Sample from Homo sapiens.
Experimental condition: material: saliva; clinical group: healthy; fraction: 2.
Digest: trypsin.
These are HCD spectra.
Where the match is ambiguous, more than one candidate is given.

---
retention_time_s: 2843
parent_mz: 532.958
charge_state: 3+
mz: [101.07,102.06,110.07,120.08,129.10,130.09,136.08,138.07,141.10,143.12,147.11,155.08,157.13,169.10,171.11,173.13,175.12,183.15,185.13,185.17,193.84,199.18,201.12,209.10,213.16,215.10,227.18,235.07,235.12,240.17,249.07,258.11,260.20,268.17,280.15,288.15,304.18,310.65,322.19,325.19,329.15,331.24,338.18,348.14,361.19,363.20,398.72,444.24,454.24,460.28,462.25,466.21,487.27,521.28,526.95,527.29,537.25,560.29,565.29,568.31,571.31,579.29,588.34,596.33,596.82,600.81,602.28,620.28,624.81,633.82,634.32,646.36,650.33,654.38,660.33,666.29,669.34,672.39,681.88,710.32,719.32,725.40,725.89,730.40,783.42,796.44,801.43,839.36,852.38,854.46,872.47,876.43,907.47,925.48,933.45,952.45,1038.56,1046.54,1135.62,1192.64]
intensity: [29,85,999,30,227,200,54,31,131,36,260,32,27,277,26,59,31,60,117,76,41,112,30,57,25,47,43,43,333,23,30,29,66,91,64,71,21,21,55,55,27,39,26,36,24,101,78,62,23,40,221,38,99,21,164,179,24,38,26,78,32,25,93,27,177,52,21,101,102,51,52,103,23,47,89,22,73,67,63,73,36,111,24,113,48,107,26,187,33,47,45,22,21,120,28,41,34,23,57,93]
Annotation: y1 at 147.11, y2 at 260.20, y3 at 331.24, y4 at 460.28, y5 at 588.34, y6 at 725.40, y6++ at 363.20, y7 at 796.44, y7++ at 398.72, y8 at 925.48, y9 at 1038.56, y10 at 1135.62, y10++ at 568.31, y11 at 1192.64, y11++ at 596.82, y12++ at 646.36, y13++ at 681.88, y14++ at 730.40, y14+++ at 487.27, b2 at 235.12, b5 at 462.25, b6++ at 280.15, b7 at 672.39, b8 at 801.43, b9 at 872.47, b12++ at 633.82, b13++ at 669.34, b14++ at 725.89, y1-H2O at 129.10, y1-NH3 at 130.09, y5-NH3 at 571.31, y8-H2O at 907.47, y8-H2O++ at 454.24, b3-H2O at 288.15, b5-H2O at 444.24, b7-H2O at 654.38, b8-H2O at 783.42, b9-H2O at 854.46, b11-H2O++ at 560.29, b12-H2O++ at 624.81, b13-H2O++ at 660.33, precursor-H2O+++ at 526.95, PA-CO internal at 141.10, AV-CO internal at 143.12, GP internal at 155.08, AL-CO internal at 157.13, PA internal at 169.10, AV internal at 171.11, AL internal at 185.13, AH internal at 209.10, QE internal at 258.11, PAV internal at 268.17, PAVG internal at 325.19, QEA internal at 329.15, Q(+0.98)AHQ internal at 466.21, imm(Q) at 101.07, imm(E) at 102.06, imm(H) at 110.07, precursor-H2O+++ iso1 at 527.29, b12++ iso1 at 634.32
Possible peptides: {"HPAVGPIQ(+0.98)AHQEALK": "99%"}
Chemical formula: C71H113N21O21
Share of listed intensity explained: 78%
Order taken from the database: none